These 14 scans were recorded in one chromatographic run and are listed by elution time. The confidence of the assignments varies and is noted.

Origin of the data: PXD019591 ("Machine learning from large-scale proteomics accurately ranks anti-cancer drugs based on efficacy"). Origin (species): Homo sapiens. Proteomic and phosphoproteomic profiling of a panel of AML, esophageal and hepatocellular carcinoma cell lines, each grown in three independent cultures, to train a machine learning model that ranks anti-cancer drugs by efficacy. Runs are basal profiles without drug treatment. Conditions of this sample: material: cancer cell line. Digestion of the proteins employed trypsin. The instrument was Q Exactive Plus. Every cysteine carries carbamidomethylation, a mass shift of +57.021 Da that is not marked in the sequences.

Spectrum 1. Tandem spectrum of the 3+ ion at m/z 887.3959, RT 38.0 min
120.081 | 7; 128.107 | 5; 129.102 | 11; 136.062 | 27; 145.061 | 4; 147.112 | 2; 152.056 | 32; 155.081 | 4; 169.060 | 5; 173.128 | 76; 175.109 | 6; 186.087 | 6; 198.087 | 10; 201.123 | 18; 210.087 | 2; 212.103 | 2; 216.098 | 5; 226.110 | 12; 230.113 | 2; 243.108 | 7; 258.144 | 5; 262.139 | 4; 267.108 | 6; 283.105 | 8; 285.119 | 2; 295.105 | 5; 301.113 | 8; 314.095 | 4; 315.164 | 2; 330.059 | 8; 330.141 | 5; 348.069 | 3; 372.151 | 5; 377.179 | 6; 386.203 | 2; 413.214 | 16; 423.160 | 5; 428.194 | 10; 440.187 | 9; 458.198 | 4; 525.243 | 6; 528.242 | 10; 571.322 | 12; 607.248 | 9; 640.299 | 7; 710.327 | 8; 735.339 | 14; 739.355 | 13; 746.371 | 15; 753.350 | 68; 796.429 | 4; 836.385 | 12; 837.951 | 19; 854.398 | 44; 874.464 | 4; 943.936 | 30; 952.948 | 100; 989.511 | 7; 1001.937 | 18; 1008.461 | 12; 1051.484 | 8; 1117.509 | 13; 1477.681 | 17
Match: SIQGGSQPGGFS[Phospho]PGQNQVTPQDHEK
Certainty: strong, 90%
Share of listed intensity explained: 62% | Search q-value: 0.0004 | From protein: Cleavage stimulation factor subunit 2 (CSTF2, P33240) | Protein positions: 513-537
Fragment assignments: immonium F (120.081); y1-H2O (129.102); int. GS (145.061); y1 (147.112); int. PG (155.081); a2 (173.128); int. QG (186.087); int. SQ-H2O (198.087); b2 (201.123); int. PGG (212.103); int. SQ (216.098); int. QN (243.108); y2-H2O (258.144); int. HE (267.108); int. QGGS (330.141); y6++ (377.179); b4 (386.203); y3 (413.214); int. PGQNQ (525.243); y4 (528.242); int. PQDHE (607.248); b7-H2O (640.299); y6-H2O (735.339); y13++ (739.355); y6 (753.350); y7-H2O (836.385); y7 (854.398); y18-H3PO4++ (952.948); y18++ (1001.937); y22-H3PO4++ (1117.509)

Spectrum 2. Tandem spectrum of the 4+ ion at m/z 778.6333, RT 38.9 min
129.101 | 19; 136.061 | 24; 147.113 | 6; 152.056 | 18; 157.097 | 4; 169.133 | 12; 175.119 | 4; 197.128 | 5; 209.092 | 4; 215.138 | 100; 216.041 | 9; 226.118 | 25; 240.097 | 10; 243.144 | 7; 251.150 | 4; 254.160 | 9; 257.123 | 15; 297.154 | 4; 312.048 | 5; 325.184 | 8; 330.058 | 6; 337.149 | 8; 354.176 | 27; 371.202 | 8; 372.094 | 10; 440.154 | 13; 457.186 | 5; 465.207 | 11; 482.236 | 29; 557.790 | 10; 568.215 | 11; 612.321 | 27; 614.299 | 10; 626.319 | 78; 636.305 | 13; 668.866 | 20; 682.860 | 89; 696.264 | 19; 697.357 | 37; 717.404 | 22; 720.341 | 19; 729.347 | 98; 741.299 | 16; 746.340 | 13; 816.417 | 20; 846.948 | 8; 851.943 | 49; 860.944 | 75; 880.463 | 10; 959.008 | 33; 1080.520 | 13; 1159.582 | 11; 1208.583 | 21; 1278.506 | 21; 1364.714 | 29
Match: RPLEQQQPHHIPTSAPVY[Phospho]QQPQQQPV
Certainty: moderate, 80%
Close rivals: RPLEQQQPHHIPTS[Phospho]APVYQQPQQQPV (very weak, 5%)
From protein: LIM and SH3 domain protein 1 (LASP1, Q14847) | Protein positions: 154-179
Fragment assignments, taking the likeliest candidate: b3-H2O++ (175.119); y2-H2O (197.128); y2 (215.138); immonium Y(ph) (216.041); int. QP (226.118); int. HI (251.150); b2 (254.160); int. QQ (257.123); y3-H2O (325.184); int. QQP (354.176); int. Y[Phospho]Q (372.094); int. PVY[Phospho] (440.154); int. QQQP (482.236); b9++ (557.790); int. PVY[Phospho]Q (568.215); b10++ (626.319); b11++ (682.860); b14-H2O++ (816.417); b15-H2O++ (851.943); b15++ (860.944); b7 (880.463); b17++ (959.008); b18++ (1080.520); b20++ (1208.583); b11 (1364.714)

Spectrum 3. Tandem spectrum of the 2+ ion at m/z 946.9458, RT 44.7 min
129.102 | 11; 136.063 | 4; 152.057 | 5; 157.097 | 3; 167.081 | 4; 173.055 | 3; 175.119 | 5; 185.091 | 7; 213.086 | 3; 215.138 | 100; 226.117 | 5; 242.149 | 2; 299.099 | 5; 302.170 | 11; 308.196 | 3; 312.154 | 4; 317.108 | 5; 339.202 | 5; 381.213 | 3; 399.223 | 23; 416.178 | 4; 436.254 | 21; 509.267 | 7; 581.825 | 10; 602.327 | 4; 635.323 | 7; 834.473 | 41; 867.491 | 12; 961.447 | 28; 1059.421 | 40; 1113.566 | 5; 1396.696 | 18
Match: LQQQHS[Phospho]EQPPLQPSPV
Certainty: strong, 90%
Share of listed intensity explained: 80% | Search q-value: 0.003 | From protein: Torsin-1A-interacting protein 1 (TOR1AIP1, Q5JTV8) | Protein positions: 130-145
Fragment assignments: int. PS-CO (157.097); int. PS-H2O (167.081); int. PS (185.091); y2 (215.138); int. QP (226.117); b2 (242.149); y3 (302.170); int. PPL (308.196); int. PLQ (339.202); y4-H2O (381.213); y4 (399.223); int. QPPL (436.254); y5-H2O (509.267); b5 (635.323); y8 (834.473); b8-H3PO4 (961.447); b8 (1059.421); b12-H3PO4 (1396.696)

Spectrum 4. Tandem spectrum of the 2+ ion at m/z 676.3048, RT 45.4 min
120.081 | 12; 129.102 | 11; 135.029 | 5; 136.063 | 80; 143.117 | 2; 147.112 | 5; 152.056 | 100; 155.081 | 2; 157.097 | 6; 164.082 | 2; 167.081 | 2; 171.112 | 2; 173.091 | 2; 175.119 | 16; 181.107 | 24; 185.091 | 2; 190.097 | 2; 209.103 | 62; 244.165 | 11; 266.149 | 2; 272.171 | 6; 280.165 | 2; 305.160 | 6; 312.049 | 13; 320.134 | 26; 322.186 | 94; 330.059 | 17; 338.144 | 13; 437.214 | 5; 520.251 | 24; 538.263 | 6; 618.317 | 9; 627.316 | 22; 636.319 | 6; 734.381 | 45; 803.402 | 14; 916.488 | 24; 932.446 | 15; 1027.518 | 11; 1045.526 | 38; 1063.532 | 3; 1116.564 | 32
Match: HAELS[Phospho]PVTDFR
Certainty: very strong, 99%
Share of listed intensity explained: 61% | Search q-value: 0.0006 | From protein: Splicing factor U2AF 35 kDa subunit (U2AF1, Q01081) | Protein positions: 141-151
Fragment assignments: immonium F (120.081); y1 (175.119); a2 (181.107); b2 (209.103); y2-NH3 (305.160); b3-H2O (320.134); y2 (322.186); b3 (338.144); y3 (437.214); b5-H3PO4 (520.251); y4 (538.263); precursor-H3PO4++ (627.316); y6 (734.381); y7-H3PO4 (803.402); y8-H3PO4 (916.488); b9-H3PO4 (932.446); y9-H3PO4 (1045.526); y10-H3PO4 (1116.564)

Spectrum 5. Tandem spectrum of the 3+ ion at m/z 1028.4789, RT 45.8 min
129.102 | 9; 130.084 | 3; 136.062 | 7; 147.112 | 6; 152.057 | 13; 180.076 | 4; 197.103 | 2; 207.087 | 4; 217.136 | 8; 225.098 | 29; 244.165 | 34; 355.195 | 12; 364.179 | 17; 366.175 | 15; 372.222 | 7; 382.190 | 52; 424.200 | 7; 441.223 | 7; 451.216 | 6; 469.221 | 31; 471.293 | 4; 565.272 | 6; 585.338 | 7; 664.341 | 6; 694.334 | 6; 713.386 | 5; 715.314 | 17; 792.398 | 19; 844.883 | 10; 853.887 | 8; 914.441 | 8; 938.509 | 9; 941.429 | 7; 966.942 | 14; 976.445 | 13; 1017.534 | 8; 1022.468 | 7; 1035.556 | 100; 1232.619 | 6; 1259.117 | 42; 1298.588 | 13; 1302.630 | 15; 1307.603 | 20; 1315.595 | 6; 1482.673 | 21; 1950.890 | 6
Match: MIHSPQMSQFQSLTHQS[Phospho]PPQQNVQPK
Certainty: strong, 95%
Share of listed intensity explained: 73% | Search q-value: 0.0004 | From protein: Bromodomain-containing protein 4 (BRD4, O60885) | Protein positions: 1067-1092
Fragment assignments: y1-H2O (129.102); y1-NH3 (130.084); y1 (147.112); int. HS-CO (197.103); int. HS-H2O (207.087); a2 (217.136); int. HS (225.098); y2 (244.165); y3-NH3 (355.195); b3-H2O (364.179); y3 (372.222); b3 (382.190); a4 (441.223); b4-H2O (451.216); b4 (469.221); y4 (471.293); int. PPQQN (565.272); y5 (585.338); int. PPQQNV (664.341); b6 (694.334); y6 (713.386); y8 (938.509); b16++ (941.429); y17++ (1022.468); y9 (1035.556); y11-H3PO4 (1232.619); y22-H3PO4++ (1259.117); y23-H3PO4++ (1302.630); b23-H3PO4++ (1307.603); b11 (1315.595); b17-H3PO4 (1950.890)

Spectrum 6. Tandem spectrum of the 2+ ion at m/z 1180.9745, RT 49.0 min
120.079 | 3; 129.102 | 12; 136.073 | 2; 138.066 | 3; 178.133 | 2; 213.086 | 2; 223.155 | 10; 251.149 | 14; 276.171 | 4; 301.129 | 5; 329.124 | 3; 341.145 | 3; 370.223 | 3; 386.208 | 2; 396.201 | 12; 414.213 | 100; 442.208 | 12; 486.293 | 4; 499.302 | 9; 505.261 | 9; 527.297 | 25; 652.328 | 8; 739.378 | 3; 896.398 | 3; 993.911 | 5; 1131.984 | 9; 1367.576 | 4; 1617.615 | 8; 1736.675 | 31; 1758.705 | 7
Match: IYHLPDAES[Phospho]DEDEDFKEQT
Certainty: strong, 90%
Share of listed intensity explained: 83% | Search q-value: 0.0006 | From protein: Septin-2 (SEPTIN2, Q15019) | Protein positions: 210-228
Fragment assignments: immonium F (120.079); int. PD (213.086); int. HL-CO (223.155); int. HL (251.149); int. FK (276.171); int. YH (301.129); b3-H2O (396.201); b3 (414.213); a4 (499.302); y4 (505.261); b4 (527.297); y5 (652.328); b6 (739.378); y7 (896.398); y17-H3PO4++ (993.911); precursor-H3PO4++ (1131.984); b12-H3PO4 (1367.576); y15-H3PO4 (1736.675); b15-H3PO4 (1758.705)

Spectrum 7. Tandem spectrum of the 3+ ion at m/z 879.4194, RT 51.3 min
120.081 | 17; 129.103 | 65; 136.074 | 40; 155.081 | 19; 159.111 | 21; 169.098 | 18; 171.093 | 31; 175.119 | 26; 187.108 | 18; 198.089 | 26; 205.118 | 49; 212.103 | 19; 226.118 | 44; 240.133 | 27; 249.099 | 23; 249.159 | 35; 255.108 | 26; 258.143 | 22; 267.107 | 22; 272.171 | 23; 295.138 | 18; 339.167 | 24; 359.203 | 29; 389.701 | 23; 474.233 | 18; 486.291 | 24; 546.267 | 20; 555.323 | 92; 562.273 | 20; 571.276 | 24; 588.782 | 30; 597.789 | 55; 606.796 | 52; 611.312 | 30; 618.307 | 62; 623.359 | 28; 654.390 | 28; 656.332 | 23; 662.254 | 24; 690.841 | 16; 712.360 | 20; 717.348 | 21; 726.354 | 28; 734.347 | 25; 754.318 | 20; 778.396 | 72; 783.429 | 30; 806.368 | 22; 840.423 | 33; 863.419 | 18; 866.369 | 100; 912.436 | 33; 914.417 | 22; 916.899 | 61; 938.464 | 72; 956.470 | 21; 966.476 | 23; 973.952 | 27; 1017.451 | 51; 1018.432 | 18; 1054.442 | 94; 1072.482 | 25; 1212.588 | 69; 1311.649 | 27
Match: KQEGPATQVDSAVGTLPATS[Phospho]PQSTSV
Certainty: moderate, 80%
Close rivals: KQEGPATQVDSAVGTLPAT[Phospho]SPQSTSV (very weak, 10%)
From protein: Isoform 6 of Treacle protein (TCOF1, Q13428-6) | Protein positions: 1054-1079
Fragment assignments, taking the likeliest candidate: b2-H2O++ (120.081); y2-H2O (187.108); y2 (205.118); int. GPA (226.118); b2-NH3 (240.133); int. SAV (258.143); b11-H2O++ (562.273); b11++ (571.276); b12-H2O++ (597.789); b12++ (606.796); b6 (611.312); y6 (618.307); b13++ (656.332); int. PATS[Phospho]PQ (662.254); b7 (712.360); b15-H2O++ (726.354); b8 (840.423); y10-H3PO4 (956.470); y10 (1054.442); b12 (1212.588); b13 (1311.649)

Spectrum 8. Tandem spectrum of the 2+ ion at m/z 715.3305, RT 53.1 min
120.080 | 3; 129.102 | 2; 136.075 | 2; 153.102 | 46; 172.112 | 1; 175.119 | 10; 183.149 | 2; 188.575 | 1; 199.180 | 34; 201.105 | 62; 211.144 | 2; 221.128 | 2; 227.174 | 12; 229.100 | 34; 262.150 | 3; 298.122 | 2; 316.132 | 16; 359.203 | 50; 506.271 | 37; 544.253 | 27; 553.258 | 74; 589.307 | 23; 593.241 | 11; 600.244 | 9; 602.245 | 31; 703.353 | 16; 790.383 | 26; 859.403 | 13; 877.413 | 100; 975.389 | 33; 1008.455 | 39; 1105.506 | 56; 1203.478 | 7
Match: LLPMSSNT[Phospho]FPSR
Certainty: strong, 95%
Close rivals: LLPMSS[Phospho]NTFPSR (very weak, 5%)
Share of listed intensity explained: 87% | From protein: Lymphocyte cytosolic protein 2 (LCP2, Q13094) | Protein positions: 334-345
Fragment assignments, taking the likeliest candidate: immonium F (120.080); y1 (175.119); int. LP-CO (183.149); a2 (199.180); int. PM-CO (201.105); int. LP (211.144); b2 (227.174); int. PM (229.100); y2 (262.150); int. PMS-H2O (298.122); int. PMS (316.132); y3 (359.203); y4 (506.271); y10-H3PO4++ (553.258); y5-H3PO4 (589.307); y10-H2O++ (593.241); y10++ (602.245); y6-H3PO4 (703.353); y7-H3PO4 (790.383); y8-H3PO4 (877.413); y8 (975.389); y9-H3PO4 (1008.455); y10-H3PO4 (1105.506); y10 (1203.478)

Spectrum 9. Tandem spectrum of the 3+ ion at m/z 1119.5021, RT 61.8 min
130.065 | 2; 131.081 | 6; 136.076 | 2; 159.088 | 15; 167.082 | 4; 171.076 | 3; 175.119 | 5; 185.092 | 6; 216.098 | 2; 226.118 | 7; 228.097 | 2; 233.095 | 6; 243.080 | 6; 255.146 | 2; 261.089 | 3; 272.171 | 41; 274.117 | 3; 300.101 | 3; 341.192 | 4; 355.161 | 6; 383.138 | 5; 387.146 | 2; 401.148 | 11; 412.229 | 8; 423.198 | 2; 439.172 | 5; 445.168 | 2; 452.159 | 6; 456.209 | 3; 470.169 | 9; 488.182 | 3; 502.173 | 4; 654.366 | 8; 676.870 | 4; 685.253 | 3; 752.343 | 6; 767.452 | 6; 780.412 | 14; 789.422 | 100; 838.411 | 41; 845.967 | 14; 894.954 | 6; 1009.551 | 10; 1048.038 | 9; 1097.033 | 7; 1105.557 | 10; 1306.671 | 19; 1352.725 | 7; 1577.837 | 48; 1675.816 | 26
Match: EMGTSSQNDVDMSWIPQETLNQINKAS[Phospho]PR
Certainty: strong, 90%
Share of listed intensity explained: 80% | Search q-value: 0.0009 | From protein: Translocon-associated protein subunit alpha (SSR1, P43307) | Protein positions: 242-270
Fragment assignments: y1 (175.119); int. SQ (216.098); int. PQ (226.118); a2 (233.095); b2-H2O (243.080); y2-NH3 (255.146); b2 (261.089); y2 (272.171); int. SW (274.117); b3-H2O (300.101); y3-H3PO4 (341.192); int. PQE (355.161); b4-H2O (401.148); y4-H3PO4 (412.229); y3 (439.172); int. SQND (445.168); int. PQET (456.209); b5-H2O (488.182); y6-H3PO4 (654.366); y12-H3PO4++ (676.870); y6 (752.343); y7-H3PO4 (767.452); y14-H3PO4++ (789.422); y14++ (838.411); y15-H3PO4++ (845.967); y15++ (894.954); y9-H3PO4 (1009.551); y18-H3PO4++ (1048.038); y18++ (1097.033); y19-H3PO4++ (1105.557); y12-H3PO4 (1352.725); y14-H3PO4 (1577.837); y14 (1675.816)

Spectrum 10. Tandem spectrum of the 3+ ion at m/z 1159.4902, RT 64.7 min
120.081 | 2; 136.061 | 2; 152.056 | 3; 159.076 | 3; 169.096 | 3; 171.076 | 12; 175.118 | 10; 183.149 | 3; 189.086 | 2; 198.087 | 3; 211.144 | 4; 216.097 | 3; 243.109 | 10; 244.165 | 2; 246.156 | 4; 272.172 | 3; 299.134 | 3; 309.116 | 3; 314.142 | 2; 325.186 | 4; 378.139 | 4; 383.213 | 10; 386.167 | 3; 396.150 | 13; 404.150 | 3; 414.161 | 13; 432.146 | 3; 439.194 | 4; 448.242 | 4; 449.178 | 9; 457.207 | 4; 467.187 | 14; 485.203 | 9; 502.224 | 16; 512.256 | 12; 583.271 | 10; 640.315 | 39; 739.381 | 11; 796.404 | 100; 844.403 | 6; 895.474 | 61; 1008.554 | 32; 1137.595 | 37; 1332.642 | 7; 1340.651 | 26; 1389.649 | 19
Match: TSAGNAPLNEEINIAS[Phospho]S[Phospho]DS[Phospho]EVEIVGVQEHAR
Certainty: moderate, 75%
Fragment assignments: int. SA (159.076); int. AP (169.096); b2-H2O (171.076); y1 (175.118); int. PL-CO (183.149); b2 (189.086); int. SAG-H2O (198.087); int. PL (211.144); int. SAG (216.097); int. AGN (243.109); y2 (246.156); b4-H2O (299.134); int. PLN (325.186); y3 (383.213); b5-NH3 (414.161); y8++ (448.242); b6-NH3 (485.203); b6 (502.224); y4 (512.256); int. PLNEE (583.271); y5 (640.315); y6 (739.381); y7 (796.404); y8 (895.474); y9 (1008.554); y10 (1137.595)

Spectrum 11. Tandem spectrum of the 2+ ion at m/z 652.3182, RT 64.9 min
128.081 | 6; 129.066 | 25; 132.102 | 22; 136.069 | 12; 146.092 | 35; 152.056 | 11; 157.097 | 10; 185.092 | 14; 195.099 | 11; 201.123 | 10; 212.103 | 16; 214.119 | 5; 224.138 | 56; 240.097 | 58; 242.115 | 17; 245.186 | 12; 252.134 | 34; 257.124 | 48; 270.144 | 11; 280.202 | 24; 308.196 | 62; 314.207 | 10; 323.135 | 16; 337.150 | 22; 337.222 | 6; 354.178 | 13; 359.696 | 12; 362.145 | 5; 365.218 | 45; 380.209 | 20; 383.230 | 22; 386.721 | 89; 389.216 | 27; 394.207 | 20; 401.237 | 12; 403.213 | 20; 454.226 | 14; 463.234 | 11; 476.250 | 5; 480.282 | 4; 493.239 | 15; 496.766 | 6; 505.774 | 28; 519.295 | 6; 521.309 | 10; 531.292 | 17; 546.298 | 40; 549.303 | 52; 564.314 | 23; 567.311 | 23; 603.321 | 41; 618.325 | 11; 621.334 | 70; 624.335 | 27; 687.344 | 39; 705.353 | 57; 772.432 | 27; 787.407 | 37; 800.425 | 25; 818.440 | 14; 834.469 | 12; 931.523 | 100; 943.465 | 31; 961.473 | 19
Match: QQPPLGPSSS[Phospho]LL
Certainty: weak, 60%
Close rivals: QQPPLGPSS[Phospho]SLL (very weak, 35%)
From protein: TBC1 domain family member 10B (TBC1D10B, Q4KMP7) | Protein positions: 649-660
Fragment assignments, taking the likeliest candidate: y1 (132.102); b2-NH3 (240.097); int. GPS (242.115); y2 (245.186); b2 (257.124); int. PPL (308.196); y3-H3PO4 (314.207); b3-NH3 (337.150); b3 (354.178); int. PPLG (365.218); y4-H3PO4 (401.237); b5-H2O (546.298); int. PPLGPS (549.303); b5 (564.314); b6 (621.334); b8-H2O (787.407); b10-H3PO4 (961.473)

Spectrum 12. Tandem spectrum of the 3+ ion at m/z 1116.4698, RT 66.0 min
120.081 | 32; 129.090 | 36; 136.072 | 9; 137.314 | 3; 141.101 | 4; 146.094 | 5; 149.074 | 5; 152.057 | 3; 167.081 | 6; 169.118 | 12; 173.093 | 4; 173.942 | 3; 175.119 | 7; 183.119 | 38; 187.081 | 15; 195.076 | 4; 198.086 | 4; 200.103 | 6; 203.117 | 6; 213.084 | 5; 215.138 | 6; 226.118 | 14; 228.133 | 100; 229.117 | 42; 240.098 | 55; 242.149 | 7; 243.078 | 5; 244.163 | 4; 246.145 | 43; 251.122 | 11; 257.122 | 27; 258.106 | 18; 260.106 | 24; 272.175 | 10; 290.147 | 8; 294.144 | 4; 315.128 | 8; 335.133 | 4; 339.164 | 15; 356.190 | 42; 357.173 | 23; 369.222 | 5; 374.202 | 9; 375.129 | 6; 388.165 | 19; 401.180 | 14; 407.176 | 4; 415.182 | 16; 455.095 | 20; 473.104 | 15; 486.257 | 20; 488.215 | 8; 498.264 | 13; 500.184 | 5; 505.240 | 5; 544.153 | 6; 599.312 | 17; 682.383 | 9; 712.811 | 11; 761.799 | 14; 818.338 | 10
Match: VKEEPVDS[Phospho]DEDAQIQEMESGEQAAFMQQV
Certainty: strong, 85%
Share of listed intensity explained: 45% | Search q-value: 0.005
Fragment assignments: immonium F (120.081); y2-H2O (228.133); y2-NH3 (229.117); y2 (246.145); int. AAF (290.147); int. DAQ (315.128); y3-H2O (356.190); y3-NH3 (357.173); y3 (374.202); int. MQQ (388.165); int. FMQ (407.176); b4 (486.257); y4-NH3 (488.215); y4 (505.240); b6 (682.383); b13-H3PO4++ (712.811); b13++ (761.799); b14++ (818.338)

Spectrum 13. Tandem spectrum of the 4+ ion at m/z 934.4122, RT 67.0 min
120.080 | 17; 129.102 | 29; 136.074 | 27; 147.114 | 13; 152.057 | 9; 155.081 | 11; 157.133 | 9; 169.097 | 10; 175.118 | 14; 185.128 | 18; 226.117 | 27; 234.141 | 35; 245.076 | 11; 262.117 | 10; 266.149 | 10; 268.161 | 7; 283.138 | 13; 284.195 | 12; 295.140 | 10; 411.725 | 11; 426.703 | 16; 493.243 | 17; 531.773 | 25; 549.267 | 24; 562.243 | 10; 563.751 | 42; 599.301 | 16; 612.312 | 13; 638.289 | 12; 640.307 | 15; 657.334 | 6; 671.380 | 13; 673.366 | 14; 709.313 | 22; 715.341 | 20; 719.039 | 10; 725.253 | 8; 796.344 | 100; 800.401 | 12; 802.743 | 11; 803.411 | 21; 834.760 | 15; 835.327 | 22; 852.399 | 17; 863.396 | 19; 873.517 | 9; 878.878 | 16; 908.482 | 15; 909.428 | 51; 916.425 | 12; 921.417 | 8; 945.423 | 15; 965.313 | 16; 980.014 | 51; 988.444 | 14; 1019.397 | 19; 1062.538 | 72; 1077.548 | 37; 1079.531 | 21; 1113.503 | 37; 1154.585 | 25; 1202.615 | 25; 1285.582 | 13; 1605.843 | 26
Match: RSSSS[Phospho]S[Phospho]AAAST[Phospho]PPPGPPAPADPLGYLPLHGGYQYK
Certainty: very weak, 10%
Close rivals: RSSS[Phospho]SS[Phospho]AAAST[Phospho]PPPGPPAPADPLGYLPLHGGYQYK (very weak, 5%); RSSS[Phospho]S[Phospho]SAAAST[Phospho]PPPGPPAPADPLGYLPLHGGYQYK (very weak, 5%); RSS[Phospho]SSS[Phospho]AAAST[Phospho]PPPGPPAPADPLGYLPLHGGYQYK (very weak, 5%)
Fragment assignments, taking the likeliest candidate: y1-H2O (129.102); immonium Y (136.074); y1 (147.114); int. PPA (266.149); y7++ (426.703); y9++ (531.773); int. PPAPAD (549.267); y6 (715.341); b7-H3PO4 (725.253); y24+++ (834.760); y7 (852.399); b9 (965.313); y9 (1062.538); y20++ (1077.548); y22++ (1154.585); y14 (1605.843)

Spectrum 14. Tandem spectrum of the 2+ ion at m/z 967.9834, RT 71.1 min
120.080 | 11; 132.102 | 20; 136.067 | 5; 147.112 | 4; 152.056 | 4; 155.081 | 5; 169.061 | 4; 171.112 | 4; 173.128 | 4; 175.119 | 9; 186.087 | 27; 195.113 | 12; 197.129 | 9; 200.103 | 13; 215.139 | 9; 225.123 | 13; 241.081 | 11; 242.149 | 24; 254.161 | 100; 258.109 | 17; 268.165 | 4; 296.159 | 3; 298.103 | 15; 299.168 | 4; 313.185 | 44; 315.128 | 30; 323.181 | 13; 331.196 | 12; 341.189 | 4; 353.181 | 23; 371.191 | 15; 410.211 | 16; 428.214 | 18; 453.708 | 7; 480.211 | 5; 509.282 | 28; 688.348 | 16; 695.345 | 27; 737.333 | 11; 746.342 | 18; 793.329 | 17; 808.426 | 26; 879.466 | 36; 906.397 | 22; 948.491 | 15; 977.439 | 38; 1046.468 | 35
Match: RPSS[Phospho]VGELASLGQELQAI
Certainty: weak, 60%
Close rivals: RPS[Phospho]SVGELASLGQELQAI (very weak, 35%)
From protein: WD repeat-containing protein 62 (WDR62, O43379) | Protein positions: 1246-1263
Fragment assignments, taking the likeliest candidate: y1 (132.102); int. LG (171.112); int. GQ (186.087); int. QA (200.103); int. LQ (242.149); b2 (254.161); int. QE (258.109); int. LGQ (299.168); y3-H2O (313.185); int. GQE (315.128); b3-H2O (323.181); y3 (331.196); b3 (341.189); int. QEL-H2O (353.181); int. QEL (371.191); b4-H3PO4 (410.211); int. LGQE (428.214); b5-H3PO4 (509.282); b7-H3PO4 (695.345); b14-H2O++ (737.333); b14++ (746.342); b7 (793.329); b8-H3PO4 (808.426); b9-H3PO4 (879.466); b8 (906.397); b9 (977.439); b10-H2O (1046.468)